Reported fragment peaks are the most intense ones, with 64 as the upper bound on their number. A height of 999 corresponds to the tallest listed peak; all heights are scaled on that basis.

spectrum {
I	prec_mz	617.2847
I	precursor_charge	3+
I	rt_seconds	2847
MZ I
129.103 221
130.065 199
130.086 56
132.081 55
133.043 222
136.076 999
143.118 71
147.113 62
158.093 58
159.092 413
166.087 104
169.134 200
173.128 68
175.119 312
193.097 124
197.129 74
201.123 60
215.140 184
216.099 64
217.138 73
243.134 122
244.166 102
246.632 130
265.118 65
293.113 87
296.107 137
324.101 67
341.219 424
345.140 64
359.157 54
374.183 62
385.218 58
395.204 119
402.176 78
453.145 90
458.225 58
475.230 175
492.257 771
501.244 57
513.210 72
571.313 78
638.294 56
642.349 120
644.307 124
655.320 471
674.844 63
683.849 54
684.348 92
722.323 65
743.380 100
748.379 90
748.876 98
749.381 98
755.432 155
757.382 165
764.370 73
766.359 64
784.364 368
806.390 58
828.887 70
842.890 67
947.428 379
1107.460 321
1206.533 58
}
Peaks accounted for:
| m/z | ion |
|---|---|
| 175.119 | y1 |
| 395.204 | y3 |
| 492.257 | y4 |
| 246.632 | y4^2 |
| 655.320 | y5 |
| 784.364 | y6 |
| 947.428 | y7 |
| 1107.460 | y8 |
| 1206.533 | y9 |
| 243.134 | b2 |
| 458.225 | b5 |
| 644.307 | b6 |
| 743.380 | b7 |
| 158.093 | y1-17 |
| 475.230 | y4-17 |
| 638.294 | y5-17 |
| 215.140 | a2 |
| 216.099 | internal-SGA |
| 265.118 | internal-YQ[Deamidated]-28 |
| 293.113 | internal-YQ[Deamidated] |
| 296.107 | internal-C[Carbamidomethyl]Y-28 |
| 324.101 | internal-C[Carbamidomethyl]Y |
| 345.140 | internal-Q[Deamidated]SGA |
| 402.176 | internal-SGAW |
| 453.145 | internal-C[Carbamidomethyl]YQ[Deamidated] |
| 133.043 | Imm-C(cam) |
| 136.076 | Imm-Y |
| 159.092 | Imm-W |
Ranking:
- IQ[Deamidated]SGAWVC[Carbamidomethyl]YQ[Deamidated]YPGYR, near certain
Modified residues: deamidation on Q2, carbamidomethylation on C8 and deamidation on Q10; Formula: C85H116N20O25S; Theoretical neutral mass: 1848.8141 Da; Precursor error: +9.8 ppm; Bonds covered: 10 of 14; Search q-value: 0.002; Protein: Beta-crystallin A3 (CRYBA1, P05813); Position in protein: 163-177; Precursor neutral mass: 1848.832 Da; Residues the ladder does not order: I1-Q2, S3-A5, G13-Y14

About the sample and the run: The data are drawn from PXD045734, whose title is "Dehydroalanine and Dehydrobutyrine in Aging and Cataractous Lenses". Sampled organism(s): Homo sapiens. Sample details: material: lens fiber cells; extract: urea-insoluble fraction; lens region: cortex. enzyme=trypsin. Fragmentation: HCD; instrument: Q Exactive.